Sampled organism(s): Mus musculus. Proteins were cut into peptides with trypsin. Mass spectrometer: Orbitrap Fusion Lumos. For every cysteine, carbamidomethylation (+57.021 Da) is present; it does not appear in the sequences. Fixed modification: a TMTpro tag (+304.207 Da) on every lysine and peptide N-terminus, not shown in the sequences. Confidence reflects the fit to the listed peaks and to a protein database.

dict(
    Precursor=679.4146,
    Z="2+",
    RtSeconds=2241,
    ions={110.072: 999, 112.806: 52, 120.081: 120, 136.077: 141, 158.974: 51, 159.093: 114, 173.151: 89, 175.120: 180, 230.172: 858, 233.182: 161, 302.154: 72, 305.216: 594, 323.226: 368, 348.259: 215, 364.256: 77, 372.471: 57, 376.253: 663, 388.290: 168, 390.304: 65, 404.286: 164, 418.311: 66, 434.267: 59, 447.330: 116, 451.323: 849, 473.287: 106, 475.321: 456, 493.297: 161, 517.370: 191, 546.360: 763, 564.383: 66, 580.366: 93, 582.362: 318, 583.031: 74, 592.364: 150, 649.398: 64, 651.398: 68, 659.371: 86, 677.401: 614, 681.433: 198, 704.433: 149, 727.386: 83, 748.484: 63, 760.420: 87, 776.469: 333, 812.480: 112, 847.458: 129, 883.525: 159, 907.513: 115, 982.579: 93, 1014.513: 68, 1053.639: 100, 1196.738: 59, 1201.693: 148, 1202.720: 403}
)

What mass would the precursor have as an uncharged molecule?
Computed: 1356.815 Da. Method: (m/z − 1.00728) × 2.

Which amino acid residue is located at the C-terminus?
K, that is, lysine.

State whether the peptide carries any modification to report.
Modifications to report: none.

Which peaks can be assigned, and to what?
y1 at 451.323, y2 at 582.362, y3 at 681.433, y4 at 812.480, y6 at 982.579, b1 at 376.253, b2 at 475.321, b3 at 546.360, b4 at 677.401, b5 at 776.469, b6 at 907.513, a1 at 348.259, a2 at 447.330, VAM internal at 302.154, cleaved tag at 305.216

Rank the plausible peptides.
AVAMVMK (prob. 99%)

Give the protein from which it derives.
PEX5-related protein (Pex5l, F8SLQ1), residues 65 to 71.